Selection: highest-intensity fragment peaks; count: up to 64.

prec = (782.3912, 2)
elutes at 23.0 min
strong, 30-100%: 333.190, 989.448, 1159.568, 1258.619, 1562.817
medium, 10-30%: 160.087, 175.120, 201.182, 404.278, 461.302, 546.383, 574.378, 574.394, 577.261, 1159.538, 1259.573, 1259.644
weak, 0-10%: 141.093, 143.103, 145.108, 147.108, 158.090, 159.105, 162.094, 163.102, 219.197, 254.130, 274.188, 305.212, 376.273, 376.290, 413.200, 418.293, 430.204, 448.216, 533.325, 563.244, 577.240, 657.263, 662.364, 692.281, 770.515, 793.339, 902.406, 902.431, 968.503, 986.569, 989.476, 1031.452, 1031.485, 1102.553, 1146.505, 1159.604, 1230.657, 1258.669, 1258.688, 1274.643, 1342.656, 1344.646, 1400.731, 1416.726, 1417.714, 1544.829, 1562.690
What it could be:
1) (itraq8)-IDEPLEGSEDR (prob. 90%)
Modifications: an iTRAQ 8-plex tag on the N-terminus
Chemical formula: C58[13C]7H106N17[15N]O26
Mass error: -3.3 ppm
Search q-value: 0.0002
Source protein: Heterogeneous nuclear ribonucleoprotein K (Hnrnpk, P61979)
Protein's organism: Mus musculus
Precursor neutral mass: 1562.768 Da
Stretches of unproven order: P4-L5, G7-E9
Annotated peaks: 175.120 (y1+), 305.212 (intact tag), 158.090 (y1-NH3+), 1146.505 (y10+), 902.431 (y8+), 533.325 (b2+), 662.364 (b3+), 1031.452 (y9+), 418.293 (b1+), 692.281 (y6+), 1274.643 (b9+), 563.244 (y5+)

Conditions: In terms of species, the sample is from Mus musculus. Conditions of this sample: material: cultured fibroblast cells; time: 24 h treatment; medium: DMEM with 10% fetal bovine serum; mixed in run: normal NIH-3T3 and Ras-transformed NIH-3T3 cells treated with vehicle (DMSO), geldanamycin, PU-H71 or pochoxime A. The proteins were cleaved with trypsin. Note that the instrument was TripleTOF 5600.